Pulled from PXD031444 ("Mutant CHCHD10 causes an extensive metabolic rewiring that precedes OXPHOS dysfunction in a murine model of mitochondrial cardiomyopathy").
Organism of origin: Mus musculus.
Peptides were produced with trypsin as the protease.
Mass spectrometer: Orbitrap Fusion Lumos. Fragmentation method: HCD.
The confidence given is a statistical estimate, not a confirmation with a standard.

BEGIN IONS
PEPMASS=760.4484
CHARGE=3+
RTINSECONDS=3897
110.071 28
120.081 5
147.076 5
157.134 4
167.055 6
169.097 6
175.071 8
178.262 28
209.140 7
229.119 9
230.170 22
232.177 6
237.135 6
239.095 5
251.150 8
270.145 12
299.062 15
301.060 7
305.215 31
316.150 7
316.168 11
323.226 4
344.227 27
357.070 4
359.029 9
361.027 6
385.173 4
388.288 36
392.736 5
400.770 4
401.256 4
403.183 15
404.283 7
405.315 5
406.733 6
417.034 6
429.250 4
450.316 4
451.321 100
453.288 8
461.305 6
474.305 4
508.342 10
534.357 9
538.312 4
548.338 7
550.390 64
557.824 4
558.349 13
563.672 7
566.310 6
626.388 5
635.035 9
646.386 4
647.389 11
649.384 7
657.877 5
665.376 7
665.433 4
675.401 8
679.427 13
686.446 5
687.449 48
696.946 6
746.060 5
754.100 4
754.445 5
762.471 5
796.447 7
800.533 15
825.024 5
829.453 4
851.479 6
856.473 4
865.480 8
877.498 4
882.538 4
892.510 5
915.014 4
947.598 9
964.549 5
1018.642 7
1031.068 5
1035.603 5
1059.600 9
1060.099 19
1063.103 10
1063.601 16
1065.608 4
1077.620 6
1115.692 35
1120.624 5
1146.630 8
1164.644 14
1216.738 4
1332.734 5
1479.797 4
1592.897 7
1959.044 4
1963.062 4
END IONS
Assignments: 451.321 y1, 550.390 y2, 687.449 y3, 344.227 y3 2+, 800.533 y4, 400.770 y4 2+, 947.598 y5, 474.305 y5 2+, 1018.642 y6, 1115.692 y7, 558.349 y7 2+, 1216.738 y8, 825.024 y9 2+, 882.538 y10 2+, 175.071 b2, 403.183 b4, 1063.601 b7, 1164.644 b8, 1332.734 b10, 1479.797 b11, 1592.897 b12, 865.480 b13 2+, 915.014 b14 2+, 270.145 b3-H2O, 385.173 b4-H2O, 1146.630 b8-H2O, 856.473 b13-H2O 2+, 147.076 a2, 1035.603 a7, 754.445 p-H2O 3+, 169.097 internal-PA, 209.140 internal-HV-CO, 229.119 internal-LD, 237.135 internal-HV, 251.150 internal-LH, 316.150 internal-SLD, 316.168 internal-PAF, 429.250 internal-PAFL, 534.357 internal-K[TMTpro]T, 548.338 internal-DK[TMTpro], 566.310 internal-PAFLH, 649.384 internal-DK[TMTpro]T, 665.376 internal-PAFLHV, 762.471 internal-LDK[TMTpro]T, 110.071 imm(H), 120.081 imm(F), 305.215 tag ion
Interpretation: SSLDLDK[TMTpro]TPAFLHVK[TMTpro] - 99%
PTMs: a TMTpro tag on K7 and a TMTpro tag on K15
Molecular formula: C92[13C]14H173N21[15N]4O29
Monoisotopic mass: 2278.3182 Da
Species: Mus musculus
Observed mass: 2278.323 Da
Residues the ladder does not order: L3-D4